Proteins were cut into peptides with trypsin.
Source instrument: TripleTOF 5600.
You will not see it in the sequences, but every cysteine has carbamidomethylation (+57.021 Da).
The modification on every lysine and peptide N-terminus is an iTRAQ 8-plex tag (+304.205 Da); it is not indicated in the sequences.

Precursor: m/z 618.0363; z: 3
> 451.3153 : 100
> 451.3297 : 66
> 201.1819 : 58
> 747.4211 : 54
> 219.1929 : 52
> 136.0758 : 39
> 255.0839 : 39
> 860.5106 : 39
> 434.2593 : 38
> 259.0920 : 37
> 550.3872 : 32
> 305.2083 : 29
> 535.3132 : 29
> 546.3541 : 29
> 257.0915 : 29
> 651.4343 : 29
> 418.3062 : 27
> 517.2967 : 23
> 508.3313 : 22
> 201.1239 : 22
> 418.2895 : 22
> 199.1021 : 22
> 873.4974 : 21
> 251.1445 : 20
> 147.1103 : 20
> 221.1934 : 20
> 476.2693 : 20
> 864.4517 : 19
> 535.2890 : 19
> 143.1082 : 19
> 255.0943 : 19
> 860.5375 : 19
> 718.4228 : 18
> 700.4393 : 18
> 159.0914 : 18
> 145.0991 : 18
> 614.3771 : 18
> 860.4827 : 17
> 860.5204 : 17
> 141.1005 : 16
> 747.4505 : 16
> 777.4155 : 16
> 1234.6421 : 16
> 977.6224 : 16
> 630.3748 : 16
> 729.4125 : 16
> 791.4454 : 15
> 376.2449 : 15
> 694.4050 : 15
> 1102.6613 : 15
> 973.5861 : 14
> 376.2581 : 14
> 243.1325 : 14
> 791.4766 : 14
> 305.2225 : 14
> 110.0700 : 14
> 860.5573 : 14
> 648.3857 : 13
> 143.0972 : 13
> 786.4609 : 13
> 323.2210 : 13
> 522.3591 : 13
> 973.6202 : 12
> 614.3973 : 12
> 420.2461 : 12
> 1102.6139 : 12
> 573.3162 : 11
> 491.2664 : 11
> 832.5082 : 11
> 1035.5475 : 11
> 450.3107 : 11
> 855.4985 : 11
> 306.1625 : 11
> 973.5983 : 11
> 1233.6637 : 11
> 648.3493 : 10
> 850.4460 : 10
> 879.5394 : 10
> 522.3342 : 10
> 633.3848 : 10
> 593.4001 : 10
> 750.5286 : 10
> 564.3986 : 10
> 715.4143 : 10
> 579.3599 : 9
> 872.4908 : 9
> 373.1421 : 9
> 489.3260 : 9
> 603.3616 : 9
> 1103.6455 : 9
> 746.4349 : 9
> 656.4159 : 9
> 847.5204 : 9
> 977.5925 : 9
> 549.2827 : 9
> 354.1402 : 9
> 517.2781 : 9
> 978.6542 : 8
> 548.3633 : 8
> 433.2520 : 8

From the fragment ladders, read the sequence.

The precursor's neutral mass is 1851.087 Da, given m/z 618.0363 and charge 3+.

Series: y; read from: C-terminus; start: water plus a proton (19.018):
y1 451.3153: +432.2975 = K(+304.21)
y2 550.3872: +99.0719 = V
y3 651.4343: +101.0471 = T
y5 879.5394: +228.1051 = perhaps D + L/I, or E + V, or M + P, or N + N (order unknown)
The last y ion falls 972.55 short of MH+, which corresponds to a gap (residues unknown)

Here is the b series, read from the N-terminus and starting from a proton (1.007):
b1 418.2895: +417.2822 = L/I with the terminal +304.21
b2 546.3541: +128.0646 = Q
b3 633.3848: +87.0307 = S
b4 747.4211: +114.0363 = N
b5 860.5106: +113.0895 = L/I
b6 973.5983: +113.0877 = L/I

From these steps alone: LQSNLL[gap 228.1051]TVK. I and L are not distinguished.

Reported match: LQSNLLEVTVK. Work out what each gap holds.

- EV: calculated 228.111, observed 228.1051
Peptide mass: 1851.129 Da (calculated).

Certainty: almost certain
Ion assignments: 418.2895 b1+, 451.3153 y1+, 546.3541 b2+, 550.3872 y2+, 633.3848 b3+, 651.4343 y3+, 729.4125 b4-H2O+, 747.4211 b4+, 860.5106 b5+, 879.5394 y5+, 973.5983 b6+, 1102.6613 b7+